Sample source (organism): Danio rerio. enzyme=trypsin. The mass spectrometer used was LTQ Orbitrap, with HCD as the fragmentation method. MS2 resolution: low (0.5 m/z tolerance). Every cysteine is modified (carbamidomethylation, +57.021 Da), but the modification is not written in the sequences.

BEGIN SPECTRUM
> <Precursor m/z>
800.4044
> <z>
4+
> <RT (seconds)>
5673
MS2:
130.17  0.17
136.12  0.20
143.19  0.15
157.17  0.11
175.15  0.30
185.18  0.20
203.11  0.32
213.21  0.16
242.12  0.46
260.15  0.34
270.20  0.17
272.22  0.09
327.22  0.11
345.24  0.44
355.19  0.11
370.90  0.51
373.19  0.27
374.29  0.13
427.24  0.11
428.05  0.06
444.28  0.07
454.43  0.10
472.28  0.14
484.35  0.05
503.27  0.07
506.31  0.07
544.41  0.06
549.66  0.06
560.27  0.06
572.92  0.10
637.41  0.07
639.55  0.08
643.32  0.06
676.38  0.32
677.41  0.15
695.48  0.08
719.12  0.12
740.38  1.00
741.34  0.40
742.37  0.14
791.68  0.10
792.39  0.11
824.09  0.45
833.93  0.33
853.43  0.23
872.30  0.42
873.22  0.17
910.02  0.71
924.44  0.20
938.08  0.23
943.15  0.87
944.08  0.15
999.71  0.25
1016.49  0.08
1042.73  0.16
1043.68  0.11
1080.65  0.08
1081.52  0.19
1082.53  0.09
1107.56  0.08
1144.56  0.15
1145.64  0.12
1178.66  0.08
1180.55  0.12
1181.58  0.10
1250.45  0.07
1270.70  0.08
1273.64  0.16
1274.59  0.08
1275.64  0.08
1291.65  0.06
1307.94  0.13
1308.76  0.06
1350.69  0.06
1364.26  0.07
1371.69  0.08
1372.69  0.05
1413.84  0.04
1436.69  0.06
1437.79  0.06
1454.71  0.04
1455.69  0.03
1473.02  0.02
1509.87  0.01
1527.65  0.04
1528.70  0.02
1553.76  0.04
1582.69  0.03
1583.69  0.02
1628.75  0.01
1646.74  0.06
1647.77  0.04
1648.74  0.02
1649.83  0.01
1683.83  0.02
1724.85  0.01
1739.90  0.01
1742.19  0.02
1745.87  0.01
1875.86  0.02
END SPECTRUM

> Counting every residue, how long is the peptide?
The peptide has 30 residues.

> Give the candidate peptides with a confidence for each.
TTGIVLDSGDGVSHNVPIYEGYALPHAIM(ox)R
Confidence: 0.99
Also possible: none

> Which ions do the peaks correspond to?
136.12: imm. Y, 157.17: y1-H2O, 175.15: y1, 185.18: b2-H2O, 203.11: b2, 242.12: b3-H2O, 260.15: b3, 345.24: a4, 355.19: b4-H2O, 370.90: y6++, 373.19: b4, 427.24: y7++, 444.28: a5, 472.28: b5, 506.31: y4, 544.41: y9++, 572.92: y10++, 637.41: y11++, 643.32: y5, 695.48: y18+++, 719.12: y12++ or b15-NH3++, 740.38: y6, 741.34: y6 13C, 824.09: y14++, 833.93: y23+++, 853.43: y7, 872.30: y24+++, 910.02: y25+++, 924.44: y8, 943.15: y26+++, 1016.49: b11, 1042.73: y18++, 1144.56: y10, 1145.64: y10 13C, 1273.64: y11, 1274.59: y11 13C, 1307.94: y24++, 1364.26: y25++, 1413.84: y26++, 1436.69: y12, 1646.74: y14, 1647.77: y14 13C, 1649.83: b17, 1745.87: y15

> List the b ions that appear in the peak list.
b2, b3, b4, b5, b11 and b17.

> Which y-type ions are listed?
y1, y4, y5, y6, y7, y8, y9, y10, y11, y12, y14, y15, y18, y23, y24, y25 and y26.